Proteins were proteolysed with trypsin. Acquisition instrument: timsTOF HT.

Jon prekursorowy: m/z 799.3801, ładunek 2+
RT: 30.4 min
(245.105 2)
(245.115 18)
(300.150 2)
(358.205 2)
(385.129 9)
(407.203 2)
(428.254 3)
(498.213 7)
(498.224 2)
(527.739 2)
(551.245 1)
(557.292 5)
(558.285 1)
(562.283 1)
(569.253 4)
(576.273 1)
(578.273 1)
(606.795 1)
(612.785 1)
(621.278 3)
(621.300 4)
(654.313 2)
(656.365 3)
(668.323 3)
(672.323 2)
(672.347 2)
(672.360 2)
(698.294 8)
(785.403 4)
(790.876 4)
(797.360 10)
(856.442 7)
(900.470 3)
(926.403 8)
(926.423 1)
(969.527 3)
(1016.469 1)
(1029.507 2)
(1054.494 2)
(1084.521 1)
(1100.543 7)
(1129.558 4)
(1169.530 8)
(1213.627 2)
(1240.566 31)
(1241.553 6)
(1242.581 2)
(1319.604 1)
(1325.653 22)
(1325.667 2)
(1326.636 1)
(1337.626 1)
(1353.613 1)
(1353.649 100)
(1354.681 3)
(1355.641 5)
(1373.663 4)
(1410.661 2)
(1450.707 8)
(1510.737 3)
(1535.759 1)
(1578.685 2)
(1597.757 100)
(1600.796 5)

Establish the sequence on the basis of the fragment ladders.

A neutral mass of 1596.746 Da follows from the precursor at m/z 799.3801 with charge 2+.

y-ion series, C-terminus onward, starting at 19.018 (water plus a proton):
y2 245.115: +226.097 = perhaps E + P (order unknown)
y? 672.360: +427.245 = a gap, not read here
y? 900.470: +228.110 = perhaps D + L/I, or E + V, or M + P (order unknown)
y? 1029.507: +129.037 = E
y? 1100.543: +71.036 = A
y? 1213.627: +113.084 = L/I
y? 1373.663: +160.036 = C(+57.02)
y? 1510.737: +137.074 = H
Subtract the last y ion from the whole peptide (MH+): 87.02 = S

We read the b series from the N-terminus, starting from a proton (1.007):
b? 385.129: +384.122 = a gap, not read here
b? 498.213: +113.084 = L/I
b? 569.253: +71.040 = A
b? 698.294: +129.041 = E
b? 797.360: +99.066 = V
b? 926.403: +129.043 = E
b? 1054.494: +128.091 = K
b? 1169.530: +115.036 = D
b? 1240.566: +71.036 = A
b? 1353.649: +113.083 = L/I
b? 1450.707: +97.058 = P
Difference between MH+ less water and the last b ion: 129.04 = E

The peptide matched here is SHC(+57.02)IAEVEKDAIPE; its mass is calculated as 1596.745 Da. The masses do not tell L from I, so that choice is not read from the ladders.

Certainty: 0.99
Annotated peaks: 245.115 [y2], 385.129 [b3], 428.254 [internal-KDAI], 498.213 [b4], 551.245 [b5-H2O], 569.253 [b5], 668.323 [b12-H2O 2+], 672.360 [y6], 698.294 [b6], 790.876 [prec-NH3 2+], 797.360 [b7], 900.470 [y8], 926.403 [b8], 1029.507 [y9], 1054.494 [b9], 1100.543 [y10], 1169.530 [b10], 1213.627 [y11], 1240.566 [b11], 1325.653 [a12], 1353.649 [b12], 1355.641 [y12-H2O], 1373.663 [y12], 1450.707 [b13], 1510.737 [y13], 1597.757 [prec]